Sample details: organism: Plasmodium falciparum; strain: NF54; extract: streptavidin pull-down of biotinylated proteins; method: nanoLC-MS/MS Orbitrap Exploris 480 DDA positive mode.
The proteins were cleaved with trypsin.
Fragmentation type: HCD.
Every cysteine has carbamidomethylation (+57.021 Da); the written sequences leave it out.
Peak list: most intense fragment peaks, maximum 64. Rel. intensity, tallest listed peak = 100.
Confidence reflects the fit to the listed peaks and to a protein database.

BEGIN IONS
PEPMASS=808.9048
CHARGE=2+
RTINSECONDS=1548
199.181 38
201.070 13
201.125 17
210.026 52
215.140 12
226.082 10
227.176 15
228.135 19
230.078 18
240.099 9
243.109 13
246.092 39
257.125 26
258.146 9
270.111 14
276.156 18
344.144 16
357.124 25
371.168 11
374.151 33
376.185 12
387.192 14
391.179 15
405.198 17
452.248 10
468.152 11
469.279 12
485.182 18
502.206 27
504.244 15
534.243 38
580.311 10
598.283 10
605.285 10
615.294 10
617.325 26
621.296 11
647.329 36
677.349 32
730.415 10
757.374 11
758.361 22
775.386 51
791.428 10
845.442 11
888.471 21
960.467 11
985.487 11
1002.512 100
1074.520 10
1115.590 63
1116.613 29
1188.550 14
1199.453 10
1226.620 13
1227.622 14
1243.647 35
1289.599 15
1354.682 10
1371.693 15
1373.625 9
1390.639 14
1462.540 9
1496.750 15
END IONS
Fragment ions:
y2 276.156
y3 405.198
y4 534.243
y5 647.329
y6 775.386
y7 888.471
y8 1002.512
y9 1115.590
y10 1243.647
b2 246.092
b3 374.151
b4 502.206
b5 615.294
y2-H2O 258.146
y3-H2O 387.192
y6-H2O 757.374
y6-NH3 758.361
y8-NH3 985.487
y10-NH3 1226.620
y11-NH3 1354.682
y11-H2O^2 677.349
b3-NH3 357.124
b4-NH3 485.182
internal-IN 228.135
internal-NQ 243.109
internal-QQ 257.125
internal-NQQ 371.168
internal-QINI 469.279
y10-NH3 iso1 1227.622
Peptide call: MNQQINIQLEEEK - 99%
Mods: none; Precursor mass error: +4.6 ppm; Backbone bonds with an ion: 10 of 12; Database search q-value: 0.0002; Neutral mass: 1615.795 Da; Order not fixed by the main ion series: M1-N2, E12-K13